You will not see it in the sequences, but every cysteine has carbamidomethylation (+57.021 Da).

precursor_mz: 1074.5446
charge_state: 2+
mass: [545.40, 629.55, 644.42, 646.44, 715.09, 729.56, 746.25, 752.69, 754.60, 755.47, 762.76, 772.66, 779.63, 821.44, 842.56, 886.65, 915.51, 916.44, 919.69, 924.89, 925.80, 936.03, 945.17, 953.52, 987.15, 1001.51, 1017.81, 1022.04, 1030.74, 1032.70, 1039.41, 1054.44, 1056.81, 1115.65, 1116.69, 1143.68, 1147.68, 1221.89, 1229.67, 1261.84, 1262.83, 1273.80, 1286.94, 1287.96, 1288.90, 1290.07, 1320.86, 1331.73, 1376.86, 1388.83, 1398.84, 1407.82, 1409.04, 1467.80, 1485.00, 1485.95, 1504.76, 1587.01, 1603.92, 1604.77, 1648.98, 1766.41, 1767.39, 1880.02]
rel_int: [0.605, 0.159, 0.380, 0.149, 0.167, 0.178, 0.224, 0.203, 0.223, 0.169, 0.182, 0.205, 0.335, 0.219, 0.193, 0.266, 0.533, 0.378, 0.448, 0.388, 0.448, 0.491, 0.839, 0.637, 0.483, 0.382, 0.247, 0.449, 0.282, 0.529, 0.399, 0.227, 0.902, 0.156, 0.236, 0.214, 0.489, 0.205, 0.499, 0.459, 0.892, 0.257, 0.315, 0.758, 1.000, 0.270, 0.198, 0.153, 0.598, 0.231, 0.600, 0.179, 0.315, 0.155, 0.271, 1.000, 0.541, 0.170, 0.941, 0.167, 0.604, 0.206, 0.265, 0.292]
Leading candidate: LEQEYSK(+8.01)DDIFQVYLNK(+8.01) [very strong]
Calculated mass: 2147.0757 Da
Precursor mass error: -0.5 ppm
Bond coverage: 12 of 16
Stretches of unproven order: L1-E2, Q3-E4, Y14-L15, N16-K17
Annotated peaks:
  1485.95 y12
  1603.92 b13
  1262.83 y10
  953.52 y15(2+)
  545.40 y4
  1648.98 y13
  1398.84 y11
  1376.86 b11
  1504.76 b12
  1032.70 y8
  1229.67 b10
  1147.68 y9
  919.69 y7
  1001.51 b8
  644.42 y5
  1880.02 b15
  886.65 b7
  1116.69 b9
  754.60 y6-H2O
  772.66 y6
  1604.77 b13 iso1
  1467.80 y12-H2O
  646.44 b5-NH3

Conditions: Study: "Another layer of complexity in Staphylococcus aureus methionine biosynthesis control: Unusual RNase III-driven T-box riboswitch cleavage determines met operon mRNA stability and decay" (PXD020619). Material from Staphylococcus aureus subsp. aureus str. Newman was analysed. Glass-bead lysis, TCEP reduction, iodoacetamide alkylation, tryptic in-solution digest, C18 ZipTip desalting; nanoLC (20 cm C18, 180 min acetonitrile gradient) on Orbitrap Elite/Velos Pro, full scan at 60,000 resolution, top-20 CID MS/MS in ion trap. Recorded for this sample: strain: Newman; material: cells; medium: chemically defined medium without methionine; treatment: methionine addition after methionine deprivation; dose: 10 mM methionine. The peptides result from digestion with trypsin. Fragments were measured at unit resolution, so match them within 0.5 m/z.